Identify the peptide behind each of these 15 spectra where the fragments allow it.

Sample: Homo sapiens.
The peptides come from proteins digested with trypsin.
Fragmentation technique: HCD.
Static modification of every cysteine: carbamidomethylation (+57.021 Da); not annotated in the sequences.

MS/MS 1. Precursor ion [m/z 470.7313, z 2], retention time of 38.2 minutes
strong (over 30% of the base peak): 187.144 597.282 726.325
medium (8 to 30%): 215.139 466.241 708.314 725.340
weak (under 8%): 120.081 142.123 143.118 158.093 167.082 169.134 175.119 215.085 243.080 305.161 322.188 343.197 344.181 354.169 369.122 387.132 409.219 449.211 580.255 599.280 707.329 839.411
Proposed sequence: TIQ(deam)MGSFR
Reliability: 99%
Precursor error: -0.4 ppm | Cleavages seen: 7 of 7 | Source protein: Protein canopy homolog 2 (CNPY2, Q9Y2B0)
Assigned peaks: y1 175.119 | y2 322.188 | y3 409.219 | y4 466.241 | y5 597.282 | y6 726.325 | y7 839.411 | b2 215.139 | b3 344.181 | y1-NH3 158.093 | y2-NH3 305.161 | y4-NH3 449.211 | y5-NH3 580.255 | y6-H2O 708.314 | a2 187.144 | Imm-F 120.081

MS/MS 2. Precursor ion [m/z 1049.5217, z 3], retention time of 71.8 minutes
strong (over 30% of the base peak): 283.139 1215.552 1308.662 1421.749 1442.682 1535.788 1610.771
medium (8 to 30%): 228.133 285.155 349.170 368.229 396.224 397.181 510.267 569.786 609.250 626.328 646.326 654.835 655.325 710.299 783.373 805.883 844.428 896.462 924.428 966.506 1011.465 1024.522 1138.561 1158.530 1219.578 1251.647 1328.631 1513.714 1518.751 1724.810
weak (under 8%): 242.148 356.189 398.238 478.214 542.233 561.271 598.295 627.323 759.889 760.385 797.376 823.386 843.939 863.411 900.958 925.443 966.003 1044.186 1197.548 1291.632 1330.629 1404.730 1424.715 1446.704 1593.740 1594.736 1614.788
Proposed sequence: FQEHLQLQNLGINPANIGFSTLTMESDK at M+1
Reliability: 90%
Cleavages seen: 22 of 27 | Source protein: Clathrin heavy chain 1 (CLTC, Q00610)
Assigned peaks: y3 349.170 | y4 478.214 | y5 609.250 | y6 710.299 | y7 823.386 | y8 924.428 | y9 1011.465 | y10 1158.530 | y11 1215.552 | y12 1328.631 | y13 1442.682 | y14 1513.714 | y15 1610.771 | y15 2+ 805.883 | y16 1724.810 | b4 542.233 | b5 655.325 | b6 783.373 | b7 896.462 | b8 1024.522 | b9 1138.561 | b9 2+ 569.786 | b10 1251.647 | b10 2+ 626.328 | b11 1308.662 | b11 2+ 654.835 | b12 1421.749 | b13 1535.788 | b17 2+ 966.003 | y11-H2O 1197.548 | y15-NH3 1593.740 | y15-NH3 2+ 797.376 | b9-NH3 2+ 561.271 | b11-NH3 1291.632 | b11-NH3 2+ 646.326 | b12-NH3 1404.730 | b13-NH3 1518.751 | b13-NH3 2+ 759.889 | b15-NH3 2+ 843.939 | b16-NH3 2+ 900.958 | a5 627.323 | internal NL 228.133 | internal LQ 242.148 | internal NPA 283.139 | internal NLG 285.155 | internal LQN 356.189 | internal INPA 396.224 | internal NPAN 397.181 | internal NLGI 398.238 | b13-NH3 2+ M+1 760.385 | b17 2+ M+1 966.506 | y15-NH3 M+1 1594.736

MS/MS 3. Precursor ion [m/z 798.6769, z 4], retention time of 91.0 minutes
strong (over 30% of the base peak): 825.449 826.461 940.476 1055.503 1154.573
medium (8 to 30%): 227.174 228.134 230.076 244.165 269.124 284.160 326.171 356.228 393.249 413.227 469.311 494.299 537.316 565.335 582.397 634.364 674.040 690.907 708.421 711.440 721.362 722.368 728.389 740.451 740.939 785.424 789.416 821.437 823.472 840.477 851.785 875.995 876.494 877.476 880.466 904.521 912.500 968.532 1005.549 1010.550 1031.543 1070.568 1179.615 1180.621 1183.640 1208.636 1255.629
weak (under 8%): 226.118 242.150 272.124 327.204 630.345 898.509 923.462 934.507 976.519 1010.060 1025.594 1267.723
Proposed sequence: KNIILEEGKEILVGDVGQTVDDPYATFVK at M+1
Reliability: 90%
Cleavages seen: 21 of 28 | Source protein: Cofilin-1 (CFL1, P23528)
Assigned peaks: y3 393.249 | y4 494.299 | y5 565.335 | y6 728.389 | y7 825.449 | y7 2+ 413.227 | y8 940.476 | y9 1055.503 | y10 1154.573 | y11 1255.629 | b3 356.228 | b4 469.311 | b5 582.397 | b6 711.440 | b7 840.477 | b9 1025.594 | b11 1267.723 | b11 2+ 634.364 | b12 2+ 690.907 | b13 2+ 740.451 | b15 2+ 826.461 | b16 2+ 875.995 | b17 2+ 904.521 | b18 2+ 968.532 | b22 2+ 1183.640 | b22 3+ 789.416 | y8-NH3 923.462 | b2-NH3 226.118 | b8-NH3 880.466 | b19-H2O 2+ 1010.060 | b19-NH3 2+ 1010.550 | internal II 227.174 | internal NI 228.134 | internal VGD 272.124 | b16 2+ M+1 876.494

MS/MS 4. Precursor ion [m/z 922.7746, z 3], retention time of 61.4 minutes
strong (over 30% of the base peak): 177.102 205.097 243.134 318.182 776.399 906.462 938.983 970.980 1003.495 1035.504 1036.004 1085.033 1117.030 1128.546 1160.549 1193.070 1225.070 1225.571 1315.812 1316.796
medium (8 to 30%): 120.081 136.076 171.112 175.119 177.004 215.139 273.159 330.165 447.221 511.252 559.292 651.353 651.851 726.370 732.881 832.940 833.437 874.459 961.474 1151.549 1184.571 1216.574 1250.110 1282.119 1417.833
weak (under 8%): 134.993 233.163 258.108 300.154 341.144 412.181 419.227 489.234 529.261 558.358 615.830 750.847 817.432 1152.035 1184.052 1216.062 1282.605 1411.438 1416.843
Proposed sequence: GFLESYEEM(ox)LSYALRPETWATTR
Reliability: 99%
Precursor error: +0.5 ppm | Cleavages seen: 15 of 22 | Source protein: Mitoguardin 2 (MIGA2, Q7L4E1)
Assigned peaks: y1 175.119 | y8 961.474 | y9 2+ 559.292 | y10 2+ 615.830 | y11 2+ 651.353 | y12 2+ 732.881 | y13 2+ 776.399 | y14 2+ 832.940 | y15 2+ 906.462 | y16 2+ 970.980 | y17 2+ 1035.504 | y18 2+ 1117.030 | y19 2+ 1160.549 | y20 2+ 1225.070 | b2 205.097 | b3 318.182 | b4 447.221 | y15-CH4SO 2+ 874.459 | y16-CH4SO 2+ 938.983 | y17-CH4SO 2+ 1003.495 | y18-CH4SO 2+ 1085.033 | y19-CH4SO 2+ 1128.546 | y19-H2O 2+ 1151.549 | y19-NH3 2+ 1152.035 | y20-CH4SO 2+ 1193.070 | y20-H2O 2+ 1216.062 | a2 177.102 | a4 419.227 | internal LE-CO 215.139 | internal LE 243.134 | internal LES 330.165 | Imm-F 120.081 | Imm-Y 136.076 | y11 2+ M+1 651.851 | y14 2+ M+1 833.437 | y17 2+ M+1 1036.004 | y20-H2O 2+ M+1 1216.574 | y20 2+ M+1 1225.571

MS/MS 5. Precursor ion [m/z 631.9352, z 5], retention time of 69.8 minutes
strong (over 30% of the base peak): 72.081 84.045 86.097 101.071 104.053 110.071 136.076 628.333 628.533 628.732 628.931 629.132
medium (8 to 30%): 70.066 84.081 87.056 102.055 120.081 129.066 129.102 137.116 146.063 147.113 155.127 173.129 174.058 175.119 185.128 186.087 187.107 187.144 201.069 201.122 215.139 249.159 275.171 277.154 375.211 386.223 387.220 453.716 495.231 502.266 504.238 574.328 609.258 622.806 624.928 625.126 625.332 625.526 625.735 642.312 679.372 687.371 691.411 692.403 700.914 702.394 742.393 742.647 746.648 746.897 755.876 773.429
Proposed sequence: (ac)-MDIRPNHTIYINNMNDKIKKEELKR
Reliability: 90%
Precursor error: +0.5 ppm | Cleavages seen: 8 of 24 | Source protein: U2 small nuclear ribonucleoprotein B'' (SNRPB2, P08579)
Assigned peaks: y1 175.119 | y11 2+ 700.914 | y16 3+ 679.372 | b1 174.058 | b7 2+ 453.716 | b8 2+ 504.238 | b10 2+ 642.312 | b12 2+ 755.876 | y11-NH3 2+ 692.403 | b8-H2O 2+ 495.231 | a1 146.063 | precursor-H2O 5+ 628.333 | precursor-NH3 5+ 628.533 | Imm-P 70.066 | Imm-E-H2O 84.045 | Imm-K-NH3 84.081 | Imm-L/I 86.097 | Imm-N 87.056 | Imm-E 102.055 | Imm-M 104.053 | Imm-H 110.071 | Imm-Y 136.076 | precursor-NH3 5+ M+1 628.732 | precursor-NH3 5+ M+2 628.931 | precursor-NH3 5+ M+3 629.132

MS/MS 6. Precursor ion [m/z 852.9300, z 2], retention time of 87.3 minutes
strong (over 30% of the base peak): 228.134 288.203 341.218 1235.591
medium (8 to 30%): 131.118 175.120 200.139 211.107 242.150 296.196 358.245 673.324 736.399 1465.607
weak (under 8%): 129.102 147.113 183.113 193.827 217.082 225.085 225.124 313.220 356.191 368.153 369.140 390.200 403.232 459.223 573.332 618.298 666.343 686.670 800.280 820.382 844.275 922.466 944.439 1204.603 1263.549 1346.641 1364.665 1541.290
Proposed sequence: LNIQPSEADYAVDIR at M+1
Reliability: 70%
Runners-up: LNIQ(deam)PSEADYAVDIR, 20%
Either deamidation, or the instrument picked a heavier isotope.
Source protein: UDP-glucose:glycoprotein glucosyltransferase 1 (UGGT1, Q9NYU2)
Assigned peaks (first sequence): y1 175.120 | y2 288.203 | y3 403.232 | y5 573.332 | y6 736.399 | y8 922.466 | y11 1235.591 | y11 2+ 618.298 | b2 228.134 | b3 341.218 | y12-H2O 2+ 673.324 | b2-NH3 211.107 | a2 200.139 | a3 313.220 | internal SE 217.082 | internal IQ 242.150 | internal NIQ 356.191

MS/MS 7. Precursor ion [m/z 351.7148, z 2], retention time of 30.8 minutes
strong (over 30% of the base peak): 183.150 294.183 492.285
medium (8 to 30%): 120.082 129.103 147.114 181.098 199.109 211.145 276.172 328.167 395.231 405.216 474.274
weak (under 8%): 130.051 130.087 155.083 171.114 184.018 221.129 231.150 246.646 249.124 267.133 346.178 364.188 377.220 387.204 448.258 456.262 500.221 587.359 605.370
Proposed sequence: PLPTFK
Reliability: 99%
Precursor error: +5.5 ppm | Cleavages seen: 5 of 5
Assigned peaks: y1 147.114 | y2 294.183 | y3 395.231 | y4 492.285 | y4 2+ 246.646 | y5 605.370 | b2 211.145 | y1-H2O 129.103 | y1-NH3 130.087 | y2-H2O 276.172 | y3-H2O 377.220 | y4-H2O 474.274 | y5-H2O 587.359 | a2 183.150 | internal PT-CO 171.114 | internal PT-H2O 181.098 | internal PT 199.109 | internal TF-CO 221.129 | internal TF 249.124 | internal PTF-H2O 328.167 | internal PTF 346.178 | Imm-F 120.082

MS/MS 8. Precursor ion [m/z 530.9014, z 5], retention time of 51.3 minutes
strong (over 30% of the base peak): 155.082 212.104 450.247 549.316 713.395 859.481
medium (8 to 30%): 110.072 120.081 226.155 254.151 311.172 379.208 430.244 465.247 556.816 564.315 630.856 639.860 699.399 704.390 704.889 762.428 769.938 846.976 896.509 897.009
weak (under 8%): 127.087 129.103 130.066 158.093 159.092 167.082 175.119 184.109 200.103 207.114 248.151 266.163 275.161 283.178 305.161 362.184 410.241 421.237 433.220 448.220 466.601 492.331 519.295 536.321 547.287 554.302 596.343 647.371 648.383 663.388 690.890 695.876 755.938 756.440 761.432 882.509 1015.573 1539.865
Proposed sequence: HKLLKWWAQSFLPGVPNVVAGFR
Reliability: 98%
Precursor error: +0.4 ppm | Cleavages seen: 16 of 22 | Source protein: Decapping and exoribonuclease protein (DXO, O77932)
Assigned peaks: y1 175.119 | y3 379.208 | y4 450.247 | y5 549.316 | y5 2+ 275.161 | y6 648.383 | y7 762.428 | y8 859.481 | y8 2+ 430.244 | y10 1015.573 | y11 2+ 556.816 | b2 266.163 | b3 3+ 127.087 | b4 492.331 | b9 2+ 596.343 | b10 2+ 639.860 | b11 2+ 713.395 | b12 2+ 769.938 | b14 2+ 846.976 | b15 2+ 896.509 | y1-NH3 158.093 | y2-NH3 305.161 | y3-NH3 362.184 | y4-NH3 433.220 | b2-H2O 248.151 | b10-H2O 2+ 630.856 | b11-H2O 2+ 704.390 | b11-NH3 2+ 704.889 | internal PG 155.082 | internal PN-CO 184.109 | internal AQ 200.103 | internal PN 212.104 | internal PGV 254.151 | internal VPN 311.172 | internal VPNV 410.241 | internal PGVPN 465.247 | internal PGVPNV 564.315 | Imm-H 110.072 | Imm-F 120.081 | Imm-W 159.092 | b15 2+ M+1 897.009

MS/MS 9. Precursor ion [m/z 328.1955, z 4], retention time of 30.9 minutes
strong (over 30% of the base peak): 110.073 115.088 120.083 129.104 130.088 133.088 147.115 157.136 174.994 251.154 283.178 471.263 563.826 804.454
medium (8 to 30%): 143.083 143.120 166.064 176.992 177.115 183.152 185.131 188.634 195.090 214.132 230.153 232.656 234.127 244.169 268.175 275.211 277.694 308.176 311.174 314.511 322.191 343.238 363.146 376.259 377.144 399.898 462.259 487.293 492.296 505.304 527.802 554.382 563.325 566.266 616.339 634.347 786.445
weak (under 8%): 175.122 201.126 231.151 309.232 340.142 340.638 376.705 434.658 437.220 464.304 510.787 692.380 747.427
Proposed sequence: IAALHGLEETKK
Reliability: 99%
Precursor error: +9.7 ppm | Cleavages seen: 10 of 11 | Source protein: Kelch-like protein 14 (KLHL14, Q9P2G3)
Assigned peaks: y1 147.115 | y2 275.211 | y3 376.259 | y3 2+ 188.634 | y4 505.304 | y5 634.347 | y6 747.427 | y7 804.454 | y8 2+ 471.263 | y8 3+ 314.511 | y9 2+ 527.802 | y10 2+ 563.325 | b2 185.131 | y1-H2O 129.104 | y1-NH3 130.088 | y4-H2O 487.293 | y5-H2O 616.339 | y7-H2O 786.445 | y8-H2O 2+ 462.259 | a2 157.136 | internal LHG 308.176 | internal ALH 322.191 | internal HGLE 437.220 | Imm-H 110.073 | y10 2+ M+1 563.826

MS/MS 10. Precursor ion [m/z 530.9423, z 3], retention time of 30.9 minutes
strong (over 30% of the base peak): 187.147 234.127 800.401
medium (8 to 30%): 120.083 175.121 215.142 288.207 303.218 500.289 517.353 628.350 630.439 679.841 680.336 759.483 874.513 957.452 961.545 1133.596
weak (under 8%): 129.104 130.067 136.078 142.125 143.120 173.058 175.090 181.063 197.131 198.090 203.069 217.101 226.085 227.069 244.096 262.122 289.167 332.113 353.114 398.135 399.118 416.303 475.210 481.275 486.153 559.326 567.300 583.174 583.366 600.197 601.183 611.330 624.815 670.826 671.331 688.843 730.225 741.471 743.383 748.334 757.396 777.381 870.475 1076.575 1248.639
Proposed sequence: TIQDGDSDELTIKR
Reliability: 99%
Precursor error: +9.7 ppm | Cleavages seen: 12 of 13 | Source protein: Lysine-specific demethylase 3A (KDM3A, Q9Y4C1)
Assigned peaks: y1 175.121 | y2 303.218 | y3 416.303 | y4 517.353 | y5 630.439 | y6 759.483 | y7 874.513 | y8 961.545 | y8 2+ 481.275 | y9 1076.575 | y10 1133.596 | y10 2+ 567.300 | y11 2+ 624.815 | y12 2+ 688.843 | b2 215.142 | y6-H2O 741.471 | y12-H2O 2+ 679.841 | y12-NH3 2+ 680.336 | b2-H2O 197.131 | a2 187.147 | internal DG 173.058 | internal DS 203.069 | internal QD 244.096 | internal SDE 332.113

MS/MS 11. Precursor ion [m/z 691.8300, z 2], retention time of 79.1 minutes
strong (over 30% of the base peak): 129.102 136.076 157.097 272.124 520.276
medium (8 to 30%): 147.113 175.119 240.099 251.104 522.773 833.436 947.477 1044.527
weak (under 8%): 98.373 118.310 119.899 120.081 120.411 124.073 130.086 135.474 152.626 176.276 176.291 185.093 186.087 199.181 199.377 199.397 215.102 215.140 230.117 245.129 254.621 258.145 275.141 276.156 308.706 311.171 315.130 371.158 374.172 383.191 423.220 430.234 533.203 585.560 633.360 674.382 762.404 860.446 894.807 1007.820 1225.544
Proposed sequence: GVDYNAEIPFEK at M+1
Reliability: 75%
Runners-up: GVDYN(deam)AEIPFEK, 15%
Either deamidation, or the instrument picked a heavier isotope.
Source protein: Cell division cycle 5-like protein (CDC5L, Q99459)
Assigned peaks (first sequence): y1 147.113 | y2 276.156 | y3 423.220 | y4 520.276 | y5 633.360 | y6 762.404 | y7 833.436 | y8 947.477 | b2 157.097 | b3 272.124 | y1-NH3 130.086 | y2-H2O 258.145 | a2 129.102 | internal NA 186.087 | internal VD 215.102 | internal PF 245.129 | internal NAE 315.130 | internal PFE 374.172 | Imm-F 120.081 | Imm-Y 136.076

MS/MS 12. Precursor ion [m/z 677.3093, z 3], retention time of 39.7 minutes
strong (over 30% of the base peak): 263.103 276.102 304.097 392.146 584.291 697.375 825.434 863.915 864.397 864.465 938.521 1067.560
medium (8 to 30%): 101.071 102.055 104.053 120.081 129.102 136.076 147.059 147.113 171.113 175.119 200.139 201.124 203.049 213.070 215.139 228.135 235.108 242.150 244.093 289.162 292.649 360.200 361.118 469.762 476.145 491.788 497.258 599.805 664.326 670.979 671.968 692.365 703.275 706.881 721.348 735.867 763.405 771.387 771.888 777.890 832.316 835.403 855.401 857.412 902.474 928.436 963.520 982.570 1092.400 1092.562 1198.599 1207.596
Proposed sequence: (carb)-MEGDLNEMEIQLSHANR
Reliability: 99%
Precursor error: +3.3 ppm | Cleavages seen: 16 of 16
Assigned peaks: y1 175.119 | y2 289.162 | y3 360.200 | y4 497.258 | y5 584.291 | y5 2+ 292.649 | y6 697.375 | y7 825.434 | y8 938.521 | y8 2+ 469.762 | y9 1067.560 | y10 1198.599 | y10 2+ 599.805 | y11 2+ 664.326 | y12 2+ 721.348 | y13 2+ 777.890 | y14 2+ 835.403 | y15 2+ 863.915 | y16 2+ 928.436 | b2 304.097 | b3 361.118 | b4 476.145 | b6 703.275 | b7 832.316 | b9 1092.400 | y15-NH3 2+ 855.401 | a1 147.059 | a2 276.102 | internal LN-CO 200.139 | internal LS 201.124 | internal LN 228.135 | internal IQ 242.150 | internal NE 244.093 | Imm-Q 101.071 | Imm-E 102.055 | Imm-M 104.053

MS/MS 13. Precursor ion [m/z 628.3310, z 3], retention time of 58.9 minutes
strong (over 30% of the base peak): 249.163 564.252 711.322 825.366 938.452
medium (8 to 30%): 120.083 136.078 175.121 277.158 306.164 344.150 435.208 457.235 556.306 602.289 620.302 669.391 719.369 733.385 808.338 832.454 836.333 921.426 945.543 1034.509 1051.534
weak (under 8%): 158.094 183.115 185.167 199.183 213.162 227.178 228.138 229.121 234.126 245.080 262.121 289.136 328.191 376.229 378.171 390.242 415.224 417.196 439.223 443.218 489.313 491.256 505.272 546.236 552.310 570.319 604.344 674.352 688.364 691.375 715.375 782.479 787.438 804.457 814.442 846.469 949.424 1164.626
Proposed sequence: YLVEDVLLLNFEEMR
Reliability: 99%
Precursor error: +8.8 ppm | Cleavages seen: 13 of 14 | Source protein: Kelch-like protein 14 (KLHL14, Q9P2G3)
Assigned peaks: y1 175.121 | y2 306.164 | y3 435.208 | y4 564.252 | y5 711.322 | y6 825.366 | y7 938.452 | y8 1051.534 | y9 1164.626 | b2 277.158 | b3 376.229 | b4 505.272 | b5 620.302 | b6 719.369 | b7 832.454 | b8 945.543 | y1-NH3 158.094 | y2-NH3 289.136 | y3-H2O 417.196 | y4-H2O 546.236 | y6-NH3 808.338 | y7-NH3 921.426 | y8-NH3 1034.509 | b5-H2O 602.289 | b7-H2O 814.442 | a2 249.163 | a6 691.375 | a7 804.457 | internal LV-CO 185.167 | internal LL-CO 199.183 | internal LV 213.162 | internal LL 227.178 | internal LN 228.138 | internal VE 229.121 | internal NF-CO 234.126 | internal ED 245.080 | internal NF 262.121 | internal DVL 328.191 | internal VED 344.150 | internal VEDV 443.218 | internal LVED 457.235 | Imm-F 120.083 | Imm-Y 136.078

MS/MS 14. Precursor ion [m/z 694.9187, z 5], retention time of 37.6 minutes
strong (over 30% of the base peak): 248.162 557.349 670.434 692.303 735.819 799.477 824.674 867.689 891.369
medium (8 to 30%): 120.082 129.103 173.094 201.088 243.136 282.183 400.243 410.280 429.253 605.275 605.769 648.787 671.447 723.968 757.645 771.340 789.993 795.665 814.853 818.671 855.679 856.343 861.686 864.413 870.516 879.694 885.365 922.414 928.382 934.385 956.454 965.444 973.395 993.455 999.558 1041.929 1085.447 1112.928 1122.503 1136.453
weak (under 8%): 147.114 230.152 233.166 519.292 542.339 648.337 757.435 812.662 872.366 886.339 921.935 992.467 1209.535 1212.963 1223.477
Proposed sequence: KPALFLEAESNTSHSDDSASSSSEESEERDTK
Reliability: 99%
Precursor error: +9.5 ppm | Cleavages seen: 25 of 31 | Source protein: Uncharacterized protein NKAPD1 (NKAPD1, Q6ZUT1)
Assigned peaks: y1 147.114 | y2 248.162 | y4 519.292 | y5 648.337 | y7 864.413 | y8 993.455 | y9 1122.503 | y10 1209.535 | y10 2+ 605.275 | y11 2+ 648.787 | y12 2+ 692.303 | y13 2+ 735.819 | y14 2+ 771.340 | y15 2+ 814.853 | y16 2+ 872.366 | y18 2+ 973.395 | y19 2+ 1041.929 | y20 2+ 1085.447 | y20 3+ 723.968 | y21 3+ 757.645 | y22 3+ 795.665 | y23 3+ 824.674 | y24 3+ 867.689 | y25 3+ 891.369 | y26 3+ 934.385 | b4 410.280 | b5 557.349 | b6 670.434 | b7 799.477 | b7 2+ 400.243 | b8 870.516 | b9 999.558 | b17 2+ 921.935 | b18 2+ 965.444 | y1-H2O 129.103 | y2-H2O 230.152 | y3-H2O 2+ 173.094 | b18-H2O 2+ 956.454 | b19-NH3 2+ 992.467 | internal EA 201.088 | internal LE 243.136 | internal PAL 282.183 | internal PALF 429.253 | internal PALFL 542.339 | Imm-F 120.082

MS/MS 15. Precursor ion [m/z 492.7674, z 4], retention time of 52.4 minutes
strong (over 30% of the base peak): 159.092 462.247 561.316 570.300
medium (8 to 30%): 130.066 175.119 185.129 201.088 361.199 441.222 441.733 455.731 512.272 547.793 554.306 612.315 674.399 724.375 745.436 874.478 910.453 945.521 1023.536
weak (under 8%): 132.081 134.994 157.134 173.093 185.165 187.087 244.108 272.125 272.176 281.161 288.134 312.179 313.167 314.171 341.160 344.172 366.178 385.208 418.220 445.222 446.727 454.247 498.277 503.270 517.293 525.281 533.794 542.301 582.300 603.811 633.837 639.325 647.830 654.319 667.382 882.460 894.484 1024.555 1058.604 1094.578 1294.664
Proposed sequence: GRLEGGPGWLAEAIVTWR
Reliability: 99%
Precursor error: +1.4 ppm | Cleavages seen: 11 of 17 | Source protein: Decapping and exoribonuclease protein (DXO, O77932)
Assigned peaks: y1 175.119 | y2 361.199 | y3 462.247 | y4 561.316 | y4 2+ 281.161 | y5 674.399 | y6 745.436 | y7 874.478 | y8 945.521 | y9 1058.604 | b6 570.300 | b8 724.375 | b9 910.453 | b9 2+ 455.731 | b10 1023.536 | b10 2+ 512.272 | b11 1094.578 | b11 2+ 547.793 | b12 2+ 612.315 | b13 1294.664 | b13 2+ 647.830 | y2-NH3 344.172 | y3-NH3 445.222 | b9-H2O 2+ 446.727 | b10-H2O 2+ 503.270 | b13-NH3 2+ 639.325 | a9 882.460 | internal LA-CO 157.134 | internal AE-CO 173.093 | internal LA 185.129 | internal AE 201.088 | internal GW 244.108 | internal AEA 272.125 | internal TW 288.134 | internal LAE 314.171 | internal PGW 341.160 | internal LAEA 385.208 | internal PGWL 454.247 | internal PGWLA 525.281 | Imm-W 159.092